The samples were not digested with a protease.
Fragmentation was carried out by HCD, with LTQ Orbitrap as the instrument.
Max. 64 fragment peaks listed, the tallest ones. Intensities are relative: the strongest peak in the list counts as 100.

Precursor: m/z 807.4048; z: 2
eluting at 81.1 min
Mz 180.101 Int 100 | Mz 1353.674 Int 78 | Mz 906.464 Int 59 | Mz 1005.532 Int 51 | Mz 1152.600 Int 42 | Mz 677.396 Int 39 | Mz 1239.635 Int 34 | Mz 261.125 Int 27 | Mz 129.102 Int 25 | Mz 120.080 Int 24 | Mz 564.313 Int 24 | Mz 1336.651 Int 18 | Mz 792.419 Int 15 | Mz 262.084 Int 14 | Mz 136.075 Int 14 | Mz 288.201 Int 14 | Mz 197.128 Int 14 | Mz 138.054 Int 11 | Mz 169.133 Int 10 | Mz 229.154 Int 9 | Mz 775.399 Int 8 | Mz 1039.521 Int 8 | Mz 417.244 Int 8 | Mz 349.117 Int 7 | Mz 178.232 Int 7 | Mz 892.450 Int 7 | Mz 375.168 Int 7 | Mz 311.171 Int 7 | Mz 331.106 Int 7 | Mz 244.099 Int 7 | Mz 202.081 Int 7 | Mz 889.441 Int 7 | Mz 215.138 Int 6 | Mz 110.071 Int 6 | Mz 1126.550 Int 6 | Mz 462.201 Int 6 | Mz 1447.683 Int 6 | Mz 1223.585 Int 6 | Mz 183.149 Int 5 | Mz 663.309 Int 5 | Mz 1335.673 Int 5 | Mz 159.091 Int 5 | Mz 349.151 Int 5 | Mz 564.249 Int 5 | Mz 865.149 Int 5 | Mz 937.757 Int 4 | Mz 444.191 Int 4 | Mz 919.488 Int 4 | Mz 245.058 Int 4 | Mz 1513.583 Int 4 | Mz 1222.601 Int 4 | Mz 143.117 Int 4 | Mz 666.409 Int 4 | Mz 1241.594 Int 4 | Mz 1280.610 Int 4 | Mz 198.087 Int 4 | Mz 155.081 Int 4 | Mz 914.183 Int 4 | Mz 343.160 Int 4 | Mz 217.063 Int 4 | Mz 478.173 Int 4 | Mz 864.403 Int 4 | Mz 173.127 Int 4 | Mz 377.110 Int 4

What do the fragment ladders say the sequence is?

Precursor: m/z 807.4048; charge: 2+; neutral mass: 1612.795 Da.

We read the y series from the C-terminus, starting from water plus a proton (19.018):
y2 288.201: +269.183 = a gap that may be L/I + R (this step gives no order)
y3 417.244: +129.043 = E
y4 564.313: +147.069 = F
y5 677.396: +113.083 = L/I
y6 792.419: +115.023 = D
y7 906.464: +114.045 = N
y8 1005.532: +99.068 = V
y9 1152.600: +147.068 = F
y10 1239.635: +87.035 = S
y11 1353.674: +114.039 = N
Beyond the last y ion, up to the whole peptide (MH+): 260.13 = a gap that may be L/I + M(+15.99), or P + Y (this step gives no order)

b fragments, read from the N-terminus, starting with one proton (1.007):
b2 261.125: +260.118 = a gap that may be L/I + M(+15.99), or P + Y (this step gives no order)
b3 375.168: +114.043 = N
b4 462.201: +87.033 = S

Result: [260.118 Da]NSFVNDLFE[269.183 Da], incomplete where a mass is shown. L is written for L/I.

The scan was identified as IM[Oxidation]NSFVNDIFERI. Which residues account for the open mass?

- IM[Oxidation]: calculated 260.119, observed 260.118
- RI: calculated 269.185, observed 269.183
Its calculated mass is 1612.792 Da, and the precursor gives 1612.795.

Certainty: confident
Fragment matches: 288.201 y2; 417.244 y3; 564.313 y4; 677.396 y5; 792.419 y6; 906.464 y7; 1005.532 y8; 1152.600 y9; 1239.635 y10; 1353.674 y11; 261.125 b2; 375.168 b3; 462.201 b4; 775.399 y6-17; 889.441 y7-17; 1222.601 y10-17; 1335.673 y11-18; 1336.651 y11-17; 197.128 b2-64; 311.171 b3-64; 444.191 b4-18; 202.081 int. NS; 262.084 int. M[Oxidation]N; 331.106 int. M[Oxidation]NS-18; 343.160 int. NDI; 349.117 int. M[Oxidation]NS; 349.151 int. NSF; 120.080 imm. F